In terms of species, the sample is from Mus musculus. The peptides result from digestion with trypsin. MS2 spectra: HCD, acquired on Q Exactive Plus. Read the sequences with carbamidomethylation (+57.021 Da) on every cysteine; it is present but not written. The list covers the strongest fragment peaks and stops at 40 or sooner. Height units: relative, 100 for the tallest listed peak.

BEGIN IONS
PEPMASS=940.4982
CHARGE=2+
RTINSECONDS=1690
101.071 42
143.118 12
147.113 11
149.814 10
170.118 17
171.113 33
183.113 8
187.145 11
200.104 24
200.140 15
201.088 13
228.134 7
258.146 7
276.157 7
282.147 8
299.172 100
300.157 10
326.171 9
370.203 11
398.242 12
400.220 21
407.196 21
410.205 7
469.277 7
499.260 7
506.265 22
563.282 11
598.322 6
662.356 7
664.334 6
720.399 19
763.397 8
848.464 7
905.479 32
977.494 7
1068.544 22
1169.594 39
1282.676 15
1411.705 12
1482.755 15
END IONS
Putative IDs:
#1 VAQVAEITYGQK[hydroxyisobutyryl]VMEK, 0.90
Modifications: hydroxyisobutyrylation on K12; Theoretical neutral mass: 1878.9761 Da; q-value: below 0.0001; Observed mass: 1878.982 Da
Annotation:
* 101.07 = imm. Q
* 143.12 = a(2)
* 147.11 = y(1)
* 171.11 = b(2)
* 200.10 = int. AQ
* 200.14 = int. QV-CO
* 201.09 = int. AE
* 228.13 = int. QV
* 258.15 = y(2)-H2O
* 276.16 = y(2)
* 282.15 = b(3)-NH3
* 299.17 = b(3)
* 300.16 = int. VAE
* 398.24 = b(4)
* 400.22 = int. GQK[hydroxyisobutyryl]
* 407.20 = y(3)
* 469.28 = b(5)
* 506.27 = y(4)
* 563.28 = int. YGQK[hydroxyisobutyryl]
* 598.32 = b(6)
* 720.40 = y(5)
* 848.46 = y(6)
* 905.48 = y(7)
* 1068.54 = y(8)
* 1169.59 = y(9)
* 1282.68 = y(10)
* 1411.71 = y(11)
* 1482.76 = y(12)